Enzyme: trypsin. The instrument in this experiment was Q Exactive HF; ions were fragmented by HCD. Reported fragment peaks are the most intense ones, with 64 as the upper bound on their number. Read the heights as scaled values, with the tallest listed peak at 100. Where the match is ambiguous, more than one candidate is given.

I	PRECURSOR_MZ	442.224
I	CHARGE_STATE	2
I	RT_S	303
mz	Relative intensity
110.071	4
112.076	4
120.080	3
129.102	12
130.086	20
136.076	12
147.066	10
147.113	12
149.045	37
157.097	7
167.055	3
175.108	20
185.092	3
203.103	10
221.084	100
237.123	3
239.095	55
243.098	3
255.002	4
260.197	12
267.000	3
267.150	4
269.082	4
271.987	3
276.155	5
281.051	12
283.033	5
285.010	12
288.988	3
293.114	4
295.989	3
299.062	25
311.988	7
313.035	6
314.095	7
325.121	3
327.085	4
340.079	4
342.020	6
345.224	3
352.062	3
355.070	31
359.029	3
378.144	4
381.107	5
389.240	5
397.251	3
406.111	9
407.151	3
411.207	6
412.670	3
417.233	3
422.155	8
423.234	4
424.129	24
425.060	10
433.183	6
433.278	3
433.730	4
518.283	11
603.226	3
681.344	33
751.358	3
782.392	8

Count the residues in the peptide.
Number of residues: 7.

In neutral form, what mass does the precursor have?
Neutral mass: 882.433 Da; formula: (m/z − 1.00728) × 2.

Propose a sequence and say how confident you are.
TTYEEIK
Match probability: 0.99

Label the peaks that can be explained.
129.10 -> y1-H2O+, 130.09 -> y1-NH3+, 136.08 -> imm(Y), 147.11 -> y1+, 175.11 -> a2+, 185.09 -> b2-H2O+, 203.10 -> b2+, 260.20 -> y2+, 389.24 -> y3+, 422.16 -> YEE internal, 518.28 -> y4+, 681.34 -> y5+, 782.39 -> y6+

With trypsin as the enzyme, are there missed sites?
Missed sites: 0.

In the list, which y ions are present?
y1, y2, y3, y4, y5 and y6.

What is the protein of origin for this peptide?
Cofilin/actin-depolymerizing factor homolog (tsr, P45594), residues 13 to 19.

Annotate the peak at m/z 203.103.
m/z 203.103 is identified as b2+, representing the first 2 residues (TT), charge 1+.